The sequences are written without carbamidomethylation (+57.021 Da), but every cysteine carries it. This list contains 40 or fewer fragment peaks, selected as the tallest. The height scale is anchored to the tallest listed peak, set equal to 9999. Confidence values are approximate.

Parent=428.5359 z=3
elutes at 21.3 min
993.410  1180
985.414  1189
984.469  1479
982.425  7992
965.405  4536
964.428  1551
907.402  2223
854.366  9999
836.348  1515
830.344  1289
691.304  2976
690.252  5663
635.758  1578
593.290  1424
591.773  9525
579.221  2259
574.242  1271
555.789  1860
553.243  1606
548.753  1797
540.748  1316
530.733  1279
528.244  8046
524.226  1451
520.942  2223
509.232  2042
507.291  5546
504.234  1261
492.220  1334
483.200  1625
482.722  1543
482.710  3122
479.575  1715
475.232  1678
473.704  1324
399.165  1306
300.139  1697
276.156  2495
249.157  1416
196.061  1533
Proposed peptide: TSIQYYHDEK, probability 99%
PTMs: none
Formula: C57H82N14O20
Calculated mass: 1282.5830 Da
Mass error: +2.2 ppm
Matched intensity: 51%
Bonds covered: 6 of 9
Species: Candidatus Lokiarchaeum
Measured neutral mass: 1282.586 Da
Order taken from the database: S2-I3, H7-D8, E9-K10
Peak assignments: 276.16 -> y2, 482.71 -> y7-H2O++, 483.20 -> y7-NH3++, 528.24 -> y4, 579.22 -> int YYHD, 591.77 -> y9++, 593.29 -> b5, 691.30 -> y5, 854.37 -> y6, 965.41 -> y7-NH3, 982.43 -> y7

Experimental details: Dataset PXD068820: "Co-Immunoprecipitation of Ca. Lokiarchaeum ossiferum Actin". The sample is from Candidatus Lokiarchaeum ossiferum. Recorded for this sample: material: formaldehyde-crosslinked cell lysate; treatment: anti-Lokiactin antibody pull-down; extract: immunoprecipitation, on-bead digest. Enzymatic digestion was performed using trypsin. What were the spectra measured on? timsTOF HT.